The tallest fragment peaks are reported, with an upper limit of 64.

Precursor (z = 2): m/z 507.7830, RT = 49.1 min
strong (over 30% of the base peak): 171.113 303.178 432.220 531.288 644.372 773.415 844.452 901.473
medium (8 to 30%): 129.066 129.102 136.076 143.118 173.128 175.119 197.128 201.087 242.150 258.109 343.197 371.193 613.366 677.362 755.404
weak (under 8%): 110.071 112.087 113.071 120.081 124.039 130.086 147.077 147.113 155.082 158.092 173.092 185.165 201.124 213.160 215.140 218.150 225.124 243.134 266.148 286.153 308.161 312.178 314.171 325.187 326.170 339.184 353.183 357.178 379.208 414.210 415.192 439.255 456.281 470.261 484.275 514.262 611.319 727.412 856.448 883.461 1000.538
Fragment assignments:
* 175.119 = y1 +R
* 303.178 = y3 +GA
* 432.220 = y4 +E
* 531.288 = y5 +V
* 266.148 = y5++
* 644.372 = y6 +I
* 773.415 = y7 +E
* 844.452 = y8 +A
* 901.473 = y9 +G
* 171.113 = b2 +LG
* 242.150 = b3 +A
* 371.193 = b4 +E
* 484.275 = b5 +I
* 158.092 = y1-NH3
* 286.153 = y3-NH3
* 414.210 = y4-H2O
* 415.192 = y4-NH3
* 514.262 = y5-NH3
* 755.404 = y7-H2O
* 883.461 = y9-H2O
* 353.183 = b4-H2O
* 143.118 = a2
* 343.197 = a4
* 456.281 = a5
* 129.066 = internal GA
* 173.092 = internal AE-CO
* 185.165 = internal IV-CO
* 201.087 = internal AE
* 213.160 = internal IV
* 215.140 = internal EI-CO
* 225.124 = internal EI-H2O
* 243.134 = internal EI
* 258.109 = internal GAE
* 314.171 = internal AEI
* 357.178 = internal VEGA
* 112.087 = imm(R-NH3)
Candidate sequences:
  LGAEIVEGAR (prob. 99%)
Mods: none
Formula: C43H75N13O15
Order not fixed by the main ion series: G8-A9

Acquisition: Protein cleavage by trypsin. The fragmentation method was HCD, and the measurements were made on Orbitrap Exploris 480.